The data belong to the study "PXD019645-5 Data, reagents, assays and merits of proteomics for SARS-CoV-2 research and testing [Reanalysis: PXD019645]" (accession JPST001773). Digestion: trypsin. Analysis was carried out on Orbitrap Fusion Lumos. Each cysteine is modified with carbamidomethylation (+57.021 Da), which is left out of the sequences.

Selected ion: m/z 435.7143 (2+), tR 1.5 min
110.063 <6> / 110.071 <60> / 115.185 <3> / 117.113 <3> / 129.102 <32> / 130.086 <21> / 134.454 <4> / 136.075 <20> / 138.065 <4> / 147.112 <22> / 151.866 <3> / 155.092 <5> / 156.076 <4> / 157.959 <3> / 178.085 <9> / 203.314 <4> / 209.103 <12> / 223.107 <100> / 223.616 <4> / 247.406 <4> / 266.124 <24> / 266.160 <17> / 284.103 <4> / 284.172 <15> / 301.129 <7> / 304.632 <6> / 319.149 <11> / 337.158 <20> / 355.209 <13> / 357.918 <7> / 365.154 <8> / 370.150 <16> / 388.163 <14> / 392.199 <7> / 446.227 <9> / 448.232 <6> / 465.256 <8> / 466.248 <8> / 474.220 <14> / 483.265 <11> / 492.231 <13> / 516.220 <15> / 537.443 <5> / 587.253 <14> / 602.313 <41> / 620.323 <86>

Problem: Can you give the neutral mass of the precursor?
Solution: It comes to 869.414 Da, via (m/z − 1.00728) × 2.

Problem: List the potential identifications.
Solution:
* SYHQAHK (firm, 99%)

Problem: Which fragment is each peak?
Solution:
* 110.071 = immonium H
* 129.102 = y(1)-H2O+
* 130.086 = y(1)-NH3+
* 136.075 = immonium Y
* 147.112 = y(1)+
* 209.103 = internal AH
* 223.107 = a(2)+
* 266.124 = internal HQ
* 266.160 = y(2)-H2O+
* 284.172 = y(2)+
* 301.129 = internal YH
* 355.209 = y(3)+
* 370.150 = b(3)-H2O+
* 388.163 = b(3)+
* 392.199 = y(6)++
* 465.256 = y(4)-H2O+
* 466.248 = y(4)-NH3+
* 474.220 = internal HQAH
* 483.265 = y(4)+
* 516.220 = b(4)+
* 587.253 = b(5)+
* 620.323 = y(5)+

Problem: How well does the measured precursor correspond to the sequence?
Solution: By calculation the m/z is 435.7145, which means an error of -0.4 ppm.

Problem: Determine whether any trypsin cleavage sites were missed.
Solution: No.

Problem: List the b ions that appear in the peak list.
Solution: b3, b4 and b5.

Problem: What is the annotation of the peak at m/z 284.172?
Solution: Peak m/z 284.172 -> y(2)+: the last 2 residues (HK), charge 1+.